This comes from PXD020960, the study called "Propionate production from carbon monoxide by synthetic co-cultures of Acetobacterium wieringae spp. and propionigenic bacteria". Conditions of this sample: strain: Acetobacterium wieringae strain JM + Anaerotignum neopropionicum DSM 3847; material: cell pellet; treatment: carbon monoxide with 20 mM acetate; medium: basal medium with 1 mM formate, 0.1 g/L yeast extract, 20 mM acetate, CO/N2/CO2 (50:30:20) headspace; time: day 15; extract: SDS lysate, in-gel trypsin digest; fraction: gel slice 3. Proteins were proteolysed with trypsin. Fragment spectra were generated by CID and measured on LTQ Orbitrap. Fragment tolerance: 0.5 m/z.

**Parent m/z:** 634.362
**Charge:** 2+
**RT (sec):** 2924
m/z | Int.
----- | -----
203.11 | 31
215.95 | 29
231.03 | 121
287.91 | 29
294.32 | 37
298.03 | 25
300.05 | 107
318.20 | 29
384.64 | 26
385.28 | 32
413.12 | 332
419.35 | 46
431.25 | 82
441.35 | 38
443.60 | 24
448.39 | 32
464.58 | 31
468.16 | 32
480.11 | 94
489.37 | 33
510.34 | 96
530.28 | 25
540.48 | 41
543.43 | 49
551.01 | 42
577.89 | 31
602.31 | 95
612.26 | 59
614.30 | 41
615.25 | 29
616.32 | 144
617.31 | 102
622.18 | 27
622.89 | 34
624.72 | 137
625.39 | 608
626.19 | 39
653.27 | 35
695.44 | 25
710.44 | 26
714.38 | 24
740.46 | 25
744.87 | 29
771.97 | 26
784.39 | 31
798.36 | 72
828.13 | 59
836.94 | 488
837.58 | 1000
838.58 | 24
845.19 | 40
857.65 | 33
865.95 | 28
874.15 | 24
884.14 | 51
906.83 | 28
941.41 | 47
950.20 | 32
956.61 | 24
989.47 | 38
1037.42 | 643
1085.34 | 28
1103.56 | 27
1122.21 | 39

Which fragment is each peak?
294.32: y2 | 441.35: y3 | 540.48: y4 | 740.46: y6 | 837.58: y7 | 1037.42: y9 | 231.03: b2 | 318.20: b3 | 431.25: b4 | 300.05: b3-H2O | 413.12: b4-H2O | 510.34: b5-H2O | 710.44: b7-H2O | 956.61: b9-H2O | 1103.56: b10-H2O | 203.11: a2 | 625.39: precursor-H2O++ | 838.58: y7 isotope

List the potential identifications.
VMSIPTVVFFK (99%)

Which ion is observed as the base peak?
The ion observed at m/z 837.58 is y7. It represents the last 7 residues (PTVVFFK), charge 1+.

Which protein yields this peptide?
Thioredoxin (trxA_1, A0A1F2PIR9, Acetobacterium wieringae), residues 74 to 84 (shared; other genes: 1).

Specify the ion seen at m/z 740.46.
m/z 740.46, ion y6, the last 6 residues (TVVFFK), charge 1+.